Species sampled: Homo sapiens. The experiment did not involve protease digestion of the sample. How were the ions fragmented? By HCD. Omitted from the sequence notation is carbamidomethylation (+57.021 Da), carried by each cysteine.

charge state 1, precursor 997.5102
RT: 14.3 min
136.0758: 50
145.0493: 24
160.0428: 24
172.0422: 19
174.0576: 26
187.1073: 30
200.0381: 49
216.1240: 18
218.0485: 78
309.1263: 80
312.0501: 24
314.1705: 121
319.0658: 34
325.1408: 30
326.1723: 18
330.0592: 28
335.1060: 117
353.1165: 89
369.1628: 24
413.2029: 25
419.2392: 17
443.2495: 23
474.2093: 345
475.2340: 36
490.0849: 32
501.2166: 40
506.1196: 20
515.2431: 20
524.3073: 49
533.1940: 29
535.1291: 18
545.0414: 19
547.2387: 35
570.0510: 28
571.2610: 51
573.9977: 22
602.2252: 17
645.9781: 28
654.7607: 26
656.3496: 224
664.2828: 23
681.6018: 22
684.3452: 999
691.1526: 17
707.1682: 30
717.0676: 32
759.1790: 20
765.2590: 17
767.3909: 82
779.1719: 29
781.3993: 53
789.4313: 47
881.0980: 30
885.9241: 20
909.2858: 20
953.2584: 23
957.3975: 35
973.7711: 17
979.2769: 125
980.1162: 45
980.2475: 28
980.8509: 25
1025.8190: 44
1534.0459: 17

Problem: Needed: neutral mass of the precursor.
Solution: 996.503 Da, which is the difference m/z − 1.00728 multiplied by 1.

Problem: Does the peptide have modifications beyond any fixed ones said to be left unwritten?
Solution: Yes, this peptide carries cyclisation to pyroglutamate on the N-terminus.

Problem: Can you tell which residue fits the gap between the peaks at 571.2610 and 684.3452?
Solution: Taking the difference yields 113.0842, in agreement with leucine or isoleucine (L/I), residue mass 113.0841.

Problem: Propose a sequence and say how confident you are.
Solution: (pyro)-QPHQPLPPT - 0.95

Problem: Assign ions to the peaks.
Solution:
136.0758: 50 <unassigned>
145.0493: 24 <unassigned>
160.0428: 24 <unassigned>
172.0422: 19 <unassigned>
174.0576: 26 <unassigned>
187.1073: 30 <unassigned>
200.0381: 49 <unassigned>
216.1240: 18 <unassigned>
218.0485: 78 <unassigned>
309.1263: 80 <unassigned>
312.0501: 24 <unassigned>
314.1705: 121 <y3>
319.0658: 34 <unassigned>
325.1408: 30 <unassigned>
326.1723: 18 <unassigned>
330.0592: 28 <unassigned>
335.1060: 117 <unassigned>
353.1165: 89 <unassigned>
369.1628: 24 <unassigned>
413.2029: 25 <unassigned>
419.2392: 17 <unassigned>
443.2495: 23 <unassigned>
474.2093: 345 <b4>
475.2340: 36 <unassigned>
490.0849: 32 <unassigned>
501.2166: 40 <unassigned>
506.1196: 20 <unassigned>
515.2431: 20 <unassigned>
524.3073: 49 <y5>
533.1940: 29 <unassigned>
535.1291: 18 <unassigned>
545.0414: 19 <unassigned>
547.2387: 35 <unassigned>
570.0510: 28 <unassigned>
571.2610: 51 <b5>
573.9977: 22 <unassigned>
602.2252: 17 <unassigned>
645.9781: 28 <unassigned>
654.7607: 26 <unassigned>
656.3496: 224 <a6>
664.2828: 23 <unassigned>
681.6018: 22 <unassigned>
684.3452: 999 <b6>
691.1526: 17 <unassigned>
707.1682: 30 <unassigned>
717.0676: 32 <unassigned>
759.1790: 20 <unassigned>
765.2590: 17 <unassigned>
767.3909: 82 <unassigned>
779.1719: 29 <unassigned>
781.3993: 53 <b7>
789.4313: 47 <y7>
881.0980: 30 <unassigned>
885.9241: 20 <unassigned>
909.2858: 20 <unassigned>
953.2584: 23 <unassigned>
957.3975: 35 <unassigned>
973.7711: 17 <unassigned>
979.2769: 125 <unassigned>
980.1162: 45 <unassigned>
980.2475: 28 <unassigned>
980.8509: 25 <unassigned>
1025.8190: 44 <unassigned>
1534.0459: 17 <unassigned>

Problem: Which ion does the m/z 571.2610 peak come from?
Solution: The peak at m/z 571.2610 is the ion b5, which here means the first 5 residues (QPHQP), charge 1+.

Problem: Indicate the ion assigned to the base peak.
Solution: Assignment for m/z 684.3452: b6, i.e. the first 6 residues (QPHQPL), charge 1+.

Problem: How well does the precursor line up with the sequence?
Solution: Computed m/z 997.5102, giving 0.0 ppm error.

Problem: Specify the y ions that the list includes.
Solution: y3, y5 and y7.